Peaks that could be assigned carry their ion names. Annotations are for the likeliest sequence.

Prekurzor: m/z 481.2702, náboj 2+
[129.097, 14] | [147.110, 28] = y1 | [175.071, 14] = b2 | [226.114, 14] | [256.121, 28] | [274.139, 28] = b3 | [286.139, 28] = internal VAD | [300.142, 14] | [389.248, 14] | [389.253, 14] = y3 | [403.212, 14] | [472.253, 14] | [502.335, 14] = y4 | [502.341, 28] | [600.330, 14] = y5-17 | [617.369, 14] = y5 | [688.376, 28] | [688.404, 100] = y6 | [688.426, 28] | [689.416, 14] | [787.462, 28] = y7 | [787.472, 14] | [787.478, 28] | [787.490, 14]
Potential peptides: {"SSVADLNKK": "high, 99%"}
Calculated monoisotopic mass: 960.5240 Da
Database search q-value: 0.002
Specificity: one end was not made by the enzyme
Order not shown by the fragments: N7-K8

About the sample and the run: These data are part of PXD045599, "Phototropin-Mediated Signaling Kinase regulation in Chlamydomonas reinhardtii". The sample comes from Chlamydomonas reinhardtii. The protein sample was treated with trypsin for digestion. MS instrument: TripleTOF 5600.